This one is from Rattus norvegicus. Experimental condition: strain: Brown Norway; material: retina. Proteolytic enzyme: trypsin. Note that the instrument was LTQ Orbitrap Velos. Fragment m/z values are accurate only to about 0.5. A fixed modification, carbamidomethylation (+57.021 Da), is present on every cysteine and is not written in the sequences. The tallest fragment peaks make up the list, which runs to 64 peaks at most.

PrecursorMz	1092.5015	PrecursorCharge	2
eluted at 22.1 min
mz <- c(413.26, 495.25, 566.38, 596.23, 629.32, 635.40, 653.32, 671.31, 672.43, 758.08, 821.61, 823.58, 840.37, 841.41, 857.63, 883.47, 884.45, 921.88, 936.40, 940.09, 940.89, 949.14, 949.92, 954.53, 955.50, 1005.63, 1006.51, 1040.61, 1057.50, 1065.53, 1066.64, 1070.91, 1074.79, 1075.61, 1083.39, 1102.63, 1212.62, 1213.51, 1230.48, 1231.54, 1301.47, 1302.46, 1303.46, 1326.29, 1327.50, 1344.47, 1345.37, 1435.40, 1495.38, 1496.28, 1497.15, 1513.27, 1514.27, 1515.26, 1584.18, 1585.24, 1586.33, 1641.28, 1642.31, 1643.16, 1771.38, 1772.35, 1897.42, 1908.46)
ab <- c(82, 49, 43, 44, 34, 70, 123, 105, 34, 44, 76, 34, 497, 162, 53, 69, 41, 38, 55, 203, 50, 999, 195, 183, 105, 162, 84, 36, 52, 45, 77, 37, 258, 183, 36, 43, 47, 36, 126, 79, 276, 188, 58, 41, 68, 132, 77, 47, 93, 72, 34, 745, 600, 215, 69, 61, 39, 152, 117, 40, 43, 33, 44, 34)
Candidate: SSLPSAGAPDAEFNPNTDHTR, probability 99%
Matched intensity: 62%
Taxon: Rattus norvegicus
Ion assignments:
413.26,y3
629.32,y5
653.32,b8-H2O
671.31,b8
672.43,b8 13C
840.37,y7
841.41,y7 13C
883.47,b10
884.45,b10 13C
940.09,y18-H2O++
949.14,y18++
954.53,y8 or b11
1005.63,y19++ or b20++
1065.53,b12-H2O
1230.48,y10 or b13
1301.47,y11
1302.46,y11 13C
1327.50,b14-NH3
1344.47,b14
1345.37,b14 13C
1513.27,y13
1514.27,y13 13C